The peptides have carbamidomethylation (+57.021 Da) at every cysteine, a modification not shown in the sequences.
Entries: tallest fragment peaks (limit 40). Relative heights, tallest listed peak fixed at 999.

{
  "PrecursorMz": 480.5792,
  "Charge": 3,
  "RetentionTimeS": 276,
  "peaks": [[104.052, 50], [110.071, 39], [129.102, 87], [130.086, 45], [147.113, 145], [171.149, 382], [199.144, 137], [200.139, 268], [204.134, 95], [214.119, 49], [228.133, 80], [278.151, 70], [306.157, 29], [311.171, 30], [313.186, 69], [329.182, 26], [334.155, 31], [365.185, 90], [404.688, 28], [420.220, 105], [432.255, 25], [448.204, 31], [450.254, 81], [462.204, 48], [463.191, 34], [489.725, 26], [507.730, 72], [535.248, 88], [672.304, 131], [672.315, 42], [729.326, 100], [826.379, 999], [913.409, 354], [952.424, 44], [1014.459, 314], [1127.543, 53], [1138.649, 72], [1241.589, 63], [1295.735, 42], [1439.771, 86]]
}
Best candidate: VVNITSPGHDASSR, probability 99%
Mods: none | Theoretical neutral mass: 1438.7165 Da | Backbone bonds with an ion: 9 of 13 | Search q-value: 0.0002 | Order taken from the database: A11-R14
Matched peaks: 110.071 imm. H; 171.149 a2; 199.144 b2; 200.139 internal NI-CO; 214.119 internal VN; 228.133 internal NI; 311.171 internal NIT-H2O; 313.186 b3; 329.182 internal NIT; 404.688 y8-H2O++; 420.220 y4; 448.204 y9-H2O++; 507.730 y10++; 535.248 y5; 672.304 y6; 729.326 y7; 826.379 y8; 913.409 y9; 1014.459 y10; 1127.543 y11; 1241.589 y12

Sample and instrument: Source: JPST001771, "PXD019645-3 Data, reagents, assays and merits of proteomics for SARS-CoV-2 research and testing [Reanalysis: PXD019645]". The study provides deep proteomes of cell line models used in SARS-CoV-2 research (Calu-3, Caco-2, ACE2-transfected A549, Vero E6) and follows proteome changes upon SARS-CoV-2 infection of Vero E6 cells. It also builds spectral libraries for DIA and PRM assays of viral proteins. Conditions of this sample: material: cells. The digesting enzyme was trypsin. Measured on Orbitrap Fusion Lumos.